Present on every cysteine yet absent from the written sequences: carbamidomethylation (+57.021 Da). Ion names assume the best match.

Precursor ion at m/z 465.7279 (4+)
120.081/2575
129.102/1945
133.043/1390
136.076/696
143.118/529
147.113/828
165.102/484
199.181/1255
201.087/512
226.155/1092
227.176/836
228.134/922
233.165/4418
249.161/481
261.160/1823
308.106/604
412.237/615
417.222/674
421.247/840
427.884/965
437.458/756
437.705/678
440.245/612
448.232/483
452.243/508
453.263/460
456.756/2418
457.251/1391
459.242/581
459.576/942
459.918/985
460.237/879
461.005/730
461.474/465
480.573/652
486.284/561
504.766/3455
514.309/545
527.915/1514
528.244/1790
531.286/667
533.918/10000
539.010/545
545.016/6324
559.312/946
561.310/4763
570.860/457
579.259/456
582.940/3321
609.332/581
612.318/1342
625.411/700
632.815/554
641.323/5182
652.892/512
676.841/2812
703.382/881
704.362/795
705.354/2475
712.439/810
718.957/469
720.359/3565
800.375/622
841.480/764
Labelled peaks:
- y1, 147.113
- y7^2, 440.245
- y8^2, 504.766
- y9^2, 561.310
- y10^2, 641.323
- y10^3, 427.884
- y11^2, 676.841
- y12^2, 720.359
- y12^3, 480.573
- y13^2, 800.375
- y13^3, 533.918
- y14^3, 582.940
- y14^4, 437.458
- b2, 261.160
- b5, 579.259
- y1-H2O, 129.102
- y10-NH3^2, 632.815
- a2, 233.165
- precursor-NH3^4, 461.474
- internal-NL, 228.134
- internal-FC, 308.106
- imm(F), 120.081
- imm(C(cam)), 133.043
- y14^4 iso1, 437.705
Rank 1: LFCSACIERPNLHDK [99%]
PTMs: only the fixed ones | Monoisotopic mass: 1858.8818 Da | Mass error: +0.4 ppm | Intensity explained: 57% | Measured neutral mass: 1858.882 Da | Order not fixed by the main ion series: R9-D14

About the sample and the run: Sample details: run type: standard. Ion dissociation was performed by HCD. Origin: chemical peptide synthesis.